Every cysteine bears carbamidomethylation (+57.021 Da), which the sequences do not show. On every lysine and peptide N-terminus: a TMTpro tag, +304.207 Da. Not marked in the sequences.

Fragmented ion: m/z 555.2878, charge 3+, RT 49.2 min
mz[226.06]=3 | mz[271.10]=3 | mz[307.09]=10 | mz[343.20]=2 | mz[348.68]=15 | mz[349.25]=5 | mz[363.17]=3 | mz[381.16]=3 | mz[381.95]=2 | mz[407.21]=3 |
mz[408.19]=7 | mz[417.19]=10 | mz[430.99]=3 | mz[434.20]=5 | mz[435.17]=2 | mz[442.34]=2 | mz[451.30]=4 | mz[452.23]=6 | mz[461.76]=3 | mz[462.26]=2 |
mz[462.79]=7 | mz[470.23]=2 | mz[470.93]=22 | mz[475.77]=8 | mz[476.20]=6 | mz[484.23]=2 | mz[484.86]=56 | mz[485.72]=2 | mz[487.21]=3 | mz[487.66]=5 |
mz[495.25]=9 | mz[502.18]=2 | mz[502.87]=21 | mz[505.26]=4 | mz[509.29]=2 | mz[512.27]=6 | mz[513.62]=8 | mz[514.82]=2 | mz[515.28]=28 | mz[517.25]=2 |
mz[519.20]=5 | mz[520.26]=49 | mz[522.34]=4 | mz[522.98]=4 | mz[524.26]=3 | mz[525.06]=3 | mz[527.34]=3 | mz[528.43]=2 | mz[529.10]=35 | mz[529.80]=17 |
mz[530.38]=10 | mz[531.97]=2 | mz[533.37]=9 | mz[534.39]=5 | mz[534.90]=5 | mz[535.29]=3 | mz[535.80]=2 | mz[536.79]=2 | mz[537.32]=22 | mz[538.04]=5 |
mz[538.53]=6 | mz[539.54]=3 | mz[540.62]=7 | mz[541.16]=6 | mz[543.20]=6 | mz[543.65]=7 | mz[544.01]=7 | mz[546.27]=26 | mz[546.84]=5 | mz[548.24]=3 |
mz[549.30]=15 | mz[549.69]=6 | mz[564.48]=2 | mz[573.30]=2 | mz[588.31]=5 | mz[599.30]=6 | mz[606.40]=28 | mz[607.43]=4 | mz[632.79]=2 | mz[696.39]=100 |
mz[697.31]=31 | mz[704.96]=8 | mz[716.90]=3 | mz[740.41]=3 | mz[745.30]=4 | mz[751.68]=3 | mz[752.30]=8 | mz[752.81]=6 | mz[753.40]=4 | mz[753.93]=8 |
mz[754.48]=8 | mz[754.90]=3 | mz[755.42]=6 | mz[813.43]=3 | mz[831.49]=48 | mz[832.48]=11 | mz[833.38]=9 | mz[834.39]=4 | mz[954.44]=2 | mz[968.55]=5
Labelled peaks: 348.68 y6^2+; 417.19 y7^2+; 452.23 y4; 484.86 b6^2+; 505.26 b2; 529.80 y9^2+; 533.37 b7^2+; 549.30 p-H2O^3+; 599.30 y5; 606.40 b3; 607.43 b3 isotope; 696.39 y6; 697.31 y6 isotope; 831.49 b5; 832.48 b5 isotope; 968.55 b6
Peptide matches: {"EATPQHPFGYGR": "high"}
Mods: only the fixed ones | Chemical formula: C69[13C]7H111N19[15N]2O21 | Calculated mass: 1662.8439 Da | Error: -1.4 ppm | Matched intensity: 40% | Protein: Cation transporter (KY5_3189c, A0A291Q9N6) | Protein positions: 63-74

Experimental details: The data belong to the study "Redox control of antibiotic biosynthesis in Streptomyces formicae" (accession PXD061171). Organism(s): Streptomyces formicae. The sample: material: whole-cell biomass; medium: SFM agar; time: 5 days growth. The protease here was trypsin. Instrument used: Orbitrap Eclipse. Fragmentation used: CID. Fragment tolerance: 0.5 m/z.